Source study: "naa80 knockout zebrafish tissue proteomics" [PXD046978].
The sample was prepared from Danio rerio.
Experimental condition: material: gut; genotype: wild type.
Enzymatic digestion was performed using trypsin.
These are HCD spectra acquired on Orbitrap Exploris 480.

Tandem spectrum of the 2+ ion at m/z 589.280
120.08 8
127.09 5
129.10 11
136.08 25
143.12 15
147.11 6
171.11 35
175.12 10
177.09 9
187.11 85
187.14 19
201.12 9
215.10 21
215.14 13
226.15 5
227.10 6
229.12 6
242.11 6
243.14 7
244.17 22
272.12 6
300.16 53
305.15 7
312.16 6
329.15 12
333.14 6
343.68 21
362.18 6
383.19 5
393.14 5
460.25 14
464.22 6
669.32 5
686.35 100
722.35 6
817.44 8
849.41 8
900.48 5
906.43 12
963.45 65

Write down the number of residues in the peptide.
Residue count: 11.

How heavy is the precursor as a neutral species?
Computed: 1176.545 Da. Method: (m/z − 1.00728) × 2.

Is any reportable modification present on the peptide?
No.

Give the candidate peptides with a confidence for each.
#1 DVGGYPEGVER 0.99

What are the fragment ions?
Y immonium 136.08
y1 175.12
a2 187.11
internal VE-CO 201.12
b2 215.10
internal PE 227.10
internal VE 229.12
b3 272.12
b4 329.15
y6^2 343.68
internal PEGV 383.19
y4 460.25
y6-NH3 669.32
y6 686.35
y7 849.41
y8 906.43
y9 963.45